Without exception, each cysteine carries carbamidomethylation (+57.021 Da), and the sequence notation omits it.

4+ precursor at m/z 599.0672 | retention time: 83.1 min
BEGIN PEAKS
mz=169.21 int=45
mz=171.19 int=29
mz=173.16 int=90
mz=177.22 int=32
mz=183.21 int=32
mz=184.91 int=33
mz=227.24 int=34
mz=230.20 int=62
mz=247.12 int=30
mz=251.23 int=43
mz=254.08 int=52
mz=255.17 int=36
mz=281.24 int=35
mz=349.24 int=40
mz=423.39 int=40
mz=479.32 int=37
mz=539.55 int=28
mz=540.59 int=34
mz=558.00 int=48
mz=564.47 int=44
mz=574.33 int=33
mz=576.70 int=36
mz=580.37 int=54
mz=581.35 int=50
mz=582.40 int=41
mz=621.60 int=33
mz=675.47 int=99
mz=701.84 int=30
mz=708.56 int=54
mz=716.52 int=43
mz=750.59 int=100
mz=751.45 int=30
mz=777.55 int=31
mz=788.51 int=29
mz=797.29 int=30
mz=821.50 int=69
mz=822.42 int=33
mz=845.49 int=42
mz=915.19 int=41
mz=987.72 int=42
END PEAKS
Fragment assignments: y7 716.52 | y8 +E 845.49 | b2 +AT 173.16 | b6 539.55
Candidate: ATVPVALHLDHGSSYESALNAIK
P(correct): 90%
Elemental formula: C106H169N29O34; Monoisotopic mass: 2392.2387 Da; Explained intensity: 12%; Cleavages seen: 4 of 22; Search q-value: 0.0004; Source protein: Fructose-bisphosphate aldolase (DR_1589, Q9RU07); Precursor neutral mass: 2392.240 Da

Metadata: For digestion, trypsin was used. Fragmentation was carried out by HCD. Low-resolution MS/MS; allow 0.5 m/z on fragment masses.